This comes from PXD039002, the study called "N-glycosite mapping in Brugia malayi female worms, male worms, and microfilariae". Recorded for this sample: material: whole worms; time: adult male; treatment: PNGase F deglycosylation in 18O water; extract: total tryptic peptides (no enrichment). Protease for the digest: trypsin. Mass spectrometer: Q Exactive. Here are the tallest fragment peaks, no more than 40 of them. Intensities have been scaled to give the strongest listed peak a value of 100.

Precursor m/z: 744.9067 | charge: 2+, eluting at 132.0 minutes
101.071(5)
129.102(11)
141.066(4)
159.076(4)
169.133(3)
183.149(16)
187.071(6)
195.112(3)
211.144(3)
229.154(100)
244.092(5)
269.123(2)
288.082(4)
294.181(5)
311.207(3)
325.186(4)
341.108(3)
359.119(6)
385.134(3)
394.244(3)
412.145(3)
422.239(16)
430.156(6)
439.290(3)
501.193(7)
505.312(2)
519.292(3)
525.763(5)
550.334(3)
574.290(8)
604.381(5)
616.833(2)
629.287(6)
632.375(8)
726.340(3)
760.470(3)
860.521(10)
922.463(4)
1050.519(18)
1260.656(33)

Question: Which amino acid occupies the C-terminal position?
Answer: Leucine or isoleucine, written L/I.

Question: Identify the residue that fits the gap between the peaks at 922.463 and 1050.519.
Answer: The gap is 128.056, which matches glutamine (Q), residue mass 128.059.

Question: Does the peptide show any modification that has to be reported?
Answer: No, none to report.

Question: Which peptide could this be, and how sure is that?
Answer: ADGDAAKPPVQPIPL
Estimated confidence: near certain, 99%

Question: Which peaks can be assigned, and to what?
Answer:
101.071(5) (imm. Q)
129.102(11) (unassigned)
141.066(4) (unassigned)
159.076(4) (a2+)
169.133(3) (unassigned)
183.149(16) (unassigned)
187.071(6) (b2+)
195.112(3) (PP internal)
211.144(3) (y2-H2O+)
229.154(100) (y2+)
244.092(5) (b3+)
269.123(2) (unassigned)
288.082(4) (DGD internal)
294.181(5) (PPV internal)
311.207(3) (unassigned)
325.186(4) (PVQ internal)
341.108(3) (b4-H2O+)
359.119(6) (b4+)
385.134(3) (unassigned)
394.244(3) (AKPP internal)
412.145(3) (b5-H2O+)
422.239(16) (PPVQ internal)
430.156(6) (b5+)
439.290(3) (y4+)
501.193(7) (b6+)
505.312(2) (unassigned)
519.292(3) (PPVQP internal)
525.763(5) (b11++)
550.334(3) (unassigned)
574.290(8) (b12++)
604.381(5) (unassigned)
616.833(2) (unassigned)
629.287(6) (b7+)
632.375(8) (PPVQPI internal)
726.340(3) (b8+)
760.470(3) (unassigned)
860.521(10) (y8+)
922.463(4) (b10+)
1050.519(18) (b11+)
1260.656(33) (b13+)

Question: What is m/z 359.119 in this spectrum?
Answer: The signal at m/z 359.119 corresponds to b4+, namely the first 4 residues (ADGD), charge 1+.

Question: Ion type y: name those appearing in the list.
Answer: y2, y4 and y8.

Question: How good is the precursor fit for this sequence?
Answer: +0.3 ppm, based on a calculated m/z of 744.9065.